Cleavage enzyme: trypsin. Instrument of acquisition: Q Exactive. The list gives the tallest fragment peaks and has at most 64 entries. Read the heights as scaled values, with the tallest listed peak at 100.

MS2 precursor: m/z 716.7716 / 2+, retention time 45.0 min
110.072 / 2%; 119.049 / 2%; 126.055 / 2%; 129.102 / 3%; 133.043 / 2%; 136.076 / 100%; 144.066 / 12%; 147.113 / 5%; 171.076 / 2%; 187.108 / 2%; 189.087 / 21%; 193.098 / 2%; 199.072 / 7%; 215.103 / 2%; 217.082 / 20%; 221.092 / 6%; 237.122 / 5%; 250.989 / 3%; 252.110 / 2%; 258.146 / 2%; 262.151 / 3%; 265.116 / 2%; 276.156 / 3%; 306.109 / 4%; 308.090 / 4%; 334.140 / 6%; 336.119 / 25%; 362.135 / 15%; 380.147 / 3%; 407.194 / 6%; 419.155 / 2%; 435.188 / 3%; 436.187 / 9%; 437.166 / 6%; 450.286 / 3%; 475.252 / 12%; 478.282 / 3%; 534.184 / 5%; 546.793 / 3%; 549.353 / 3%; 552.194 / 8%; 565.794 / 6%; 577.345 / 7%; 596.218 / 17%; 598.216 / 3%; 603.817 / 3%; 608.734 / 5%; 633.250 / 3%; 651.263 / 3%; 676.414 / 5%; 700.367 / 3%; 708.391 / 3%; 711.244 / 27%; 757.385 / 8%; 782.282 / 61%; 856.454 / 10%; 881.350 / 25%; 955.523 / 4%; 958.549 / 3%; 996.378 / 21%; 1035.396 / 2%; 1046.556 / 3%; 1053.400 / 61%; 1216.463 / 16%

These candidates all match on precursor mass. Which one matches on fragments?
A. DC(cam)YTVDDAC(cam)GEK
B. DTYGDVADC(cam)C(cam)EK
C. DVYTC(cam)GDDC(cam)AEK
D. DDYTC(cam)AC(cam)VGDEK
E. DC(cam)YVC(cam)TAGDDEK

B; DTYGDVADC(cam)C(cam)EK.

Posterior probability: 0.99
Fragment assignments: 129.102: y1-H2O; 133.043: imm C(cam); 136.076: imm Y; 147.113: y1; 187.108: internal DV-CO; 189.087: a2; 193.098: internal YG-CO; 199.072: b2-H2O; 215.103: internal DV; 217.082: b2; 221.092: internal YG; 258.146: y2-H2O; 276.156: y2; 336.119: internal YGD; 362.135: b3-H2O; 380.147: b3; 419.155: b4-H2O; 435.188: internal YGDV; 436.187: y3; 437.166: b4; 534.184: b5-H2O; 552.194: b5; 596.218: y4; 608.734: y10++; 633.250: b6-H2O; 651.263: b6; 711.244: y5; 782.282: y6; 881.350: y7; 996.378: y8; 1035.396: y9-H2O; 1053.400: y9; 1216.463: y10